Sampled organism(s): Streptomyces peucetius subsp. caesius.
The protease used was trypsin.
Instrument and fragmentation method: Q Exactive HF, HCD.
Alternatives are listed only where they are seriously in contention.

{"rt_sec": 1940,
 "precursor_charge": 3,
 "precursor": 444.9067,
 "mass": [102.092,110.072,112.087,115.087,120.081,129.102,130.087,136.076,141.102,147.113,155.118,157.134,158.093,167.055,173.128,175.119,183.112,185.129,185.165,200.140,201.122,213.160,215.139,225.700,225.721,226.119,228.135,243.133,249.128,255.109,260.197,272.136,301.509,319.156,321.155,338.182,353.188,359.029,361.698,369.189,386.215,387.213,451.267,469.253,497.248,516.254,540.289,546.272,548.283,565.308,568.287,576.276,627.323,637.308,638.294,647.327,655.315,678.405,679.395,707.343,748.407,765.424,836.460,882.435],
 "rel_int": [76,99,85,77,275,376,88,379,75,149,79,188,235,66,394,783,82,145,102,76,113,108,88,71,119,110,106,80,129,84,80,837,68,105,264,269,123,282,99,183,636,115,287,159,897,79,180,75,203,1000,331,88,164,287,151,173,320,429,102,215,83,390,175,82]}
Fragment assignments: {"y1": 175.119, "y2": 338.182, "y3": 451.267, "y4": 565.308, "y6": 765.424, "y7": 836.460, "b2": 272.136, "b3": 369.189, "b4": 497.248, "b4++": 249.128, "b5": 568.287, "b6": 655.315, "b8": 882.435, "y1-NH3": 158.093, "y2-NH3": 321.155, "y4-NH3": 548.283, "y6-NH3": 748.407, "b2-NH3": 255.109, "b6-H2O": 637.308, "b6-NH3": 638.294, "b6-H2O++": 319.156, "a4": 469.253, "a5": 540.289, "a6": 627.323, "internal-SL-CO": 173.128, "internal-SL-H2O": 183.112, "internal-LN-CO": 200.140, "internal-SL": 201.122, "internal-PQ": 226.119, "internal-LN": 228.135, "imm R-NH3": 112.087, "imm Y": 136.076}
Candidate sequences:
#1 RDPQASLNLYR | 99%
Mods: none | Formula: C57H93N19O18 | Bond coverage: 9 of 10 | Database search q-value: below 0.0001 | Source protein: Glutamate--tRNA ligase (gltX, A0ABY6IC94) | Protein positions: 262-272 | Protein's organism: Streptomyces peucetius | Neutral mass: 1331.698 Da | Order not shown by the fragments: R1-D2